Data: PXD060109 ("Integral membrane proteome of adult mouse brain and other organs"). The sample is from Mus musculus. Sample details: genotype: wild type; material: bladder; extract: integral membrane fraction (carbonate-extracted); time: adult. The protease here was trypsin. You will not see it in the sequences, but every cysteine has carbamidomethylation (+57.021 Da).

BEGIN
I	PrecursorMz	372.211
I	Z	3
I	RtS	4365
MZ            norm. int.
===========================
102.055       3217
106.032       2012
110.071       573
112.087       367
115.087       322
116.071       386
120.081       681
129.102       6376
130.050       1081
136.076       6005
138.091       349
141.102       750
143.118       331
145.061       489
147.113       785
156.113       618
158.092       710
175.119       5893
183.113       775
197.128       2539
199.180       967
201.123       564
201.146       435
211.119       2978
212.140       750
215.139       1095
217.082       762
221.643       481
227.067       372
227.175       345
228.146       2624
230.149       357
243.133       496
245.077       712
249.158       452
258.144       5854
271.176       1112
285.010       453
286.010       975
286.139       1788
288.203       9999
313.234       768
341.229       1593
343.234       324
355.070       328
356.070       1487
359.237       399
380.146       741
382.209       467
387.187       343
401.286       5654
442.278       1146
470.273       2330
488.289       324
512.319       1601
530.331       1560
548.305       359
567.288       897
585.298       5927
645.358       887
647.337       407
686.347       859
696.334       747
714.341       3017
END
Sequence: ARLEDELLR
Match confidence: 0.99
PTMs: none | Elemental formula: C47H83N15O16 | Theoretical neutral mass: 1113.6142 Da | Source protein: Synemin (Synm, Q70IV5) | Position in protein: 249-257 | Organism: Mus musculus | Measured neutral mass: 1113.611 Da
Fragment matches:
102.055: immonium E
112.087: immonium R-17
158.092: y1-17
175.119: y1
199.180: LL-28 internal
201.146: y3(2+)
211.119: b2-17
215.139: LE-28 internal
217.082: ED-28 internal
227.067: ED-18 internal
227.175: LL internal
228.146: b2
243.133: LE internal
245.077: ED internal
271.176: y2-17
288.203: y2
313.234: a3
341.229: b3
401.286: y3
442.278: a4
470.273: b4
512.319: y4-18
530.331: y4
567.288: b5-18
585.298: b5
645.358: y5
686.347: a6
696.334: b6-18
714.341: b6